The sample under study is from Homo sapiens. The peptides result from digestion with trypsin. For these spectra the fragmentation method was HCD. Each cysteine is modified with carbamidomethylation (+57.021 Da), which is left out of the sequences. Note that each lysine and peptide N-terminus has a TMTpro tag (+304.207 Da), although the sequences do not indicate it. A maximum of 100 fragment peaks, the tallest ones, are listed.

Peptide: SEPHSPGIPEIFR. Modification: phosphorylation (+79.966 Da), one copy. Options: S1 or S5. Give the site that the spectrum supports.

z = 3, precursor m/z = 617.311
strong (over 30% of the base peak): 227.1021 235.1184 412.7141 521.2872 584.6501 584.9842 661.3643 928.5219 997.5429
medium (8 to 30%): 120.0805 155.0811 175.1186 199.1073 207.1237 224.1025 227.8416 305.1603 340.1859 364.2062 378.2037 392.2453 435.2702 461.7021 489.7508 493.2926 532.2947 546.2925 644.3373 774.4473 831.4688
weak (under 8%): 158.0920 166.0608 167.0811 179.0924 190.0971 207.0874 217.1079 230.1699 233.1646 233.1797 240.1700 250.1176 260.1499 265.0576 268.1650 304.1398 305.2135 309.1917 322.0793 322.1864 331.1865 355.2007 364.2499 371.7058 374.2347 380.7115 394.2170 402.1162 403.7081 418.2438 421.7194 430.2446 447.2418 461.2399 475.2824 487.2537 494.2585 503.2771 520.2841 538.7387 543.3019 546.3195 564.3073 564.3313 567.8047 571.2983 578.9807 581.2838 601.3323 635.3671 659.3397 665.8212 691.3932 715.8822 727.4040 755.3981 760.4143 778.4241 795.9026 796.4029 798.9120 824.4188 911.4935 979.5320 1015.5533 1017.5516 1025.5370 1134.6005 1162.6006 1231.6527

SEPHS[Phospho]PGIPEIFR, with S5 as the site. Checked against b4 2+ at 378.2037, b1 at 392.2453 and b2 at 521.2872: S5 fits, no fit for S1.

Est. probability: 99%
Fragment annotation:
  175.1186 y1
  322.1864 y2
  435.2702 y3
  564.3073 y4
  661.3643 y5
  331.1865 y5 2+
  774.4473 y6
  831.4688 y7
  928.5219 y8
  392.2453 b1
  521.2872 b2
  755.3981 b4
  378.2037 b4 2+
  461.7021 b5 2+
  538.7387 b7 2+
  158.0920 y1-NH3
  305.1603 y2-NH3
  418.2438 y3-NH3
  644.3373 y5-NH3
  911.4935 y8-NH3
  997.5429 y9-H3PO4
  1134.6005 y10-H3PO4
  567.8047 y10-H3PO4 2+
  1231.6527 y11-H3PO4
  503.2771 b2-H2O
  824.4188 b5-H3PO4
  412.7141 b5-H3PO4 2+
  461.2399 b6-H3PO4 2+
  489.7508 b7-H3PO4 2+
  546.2925 b8-H3PO4 2+
  659.3397 b10-H3PO4 2+
  715.8822 b11-H3PO4 2+
  364.2499 a1
  493.2926 a2
  727.4040 a4
  584.6501 precursor-H3PO4 3+
  155.0811 internal PG
  199.1073 internal EP-CO
  207.1237 internal PH-CO
  227.1021 internal EP
  235.1184 internal PH
  265.0576 internal S[Phospho]P
  268.1650 internal PGI
  322.0793 internal S[Phospho]PG
  340.1859 internal IPE
  402.1162 internal PHS[Phospho]
  487.2537 internal PEIF
  494.2585 internal PGIPE
  120.0805 imm F
  305.2135 whole tag
  584.9842 precursor-H3PO4 3+ isotope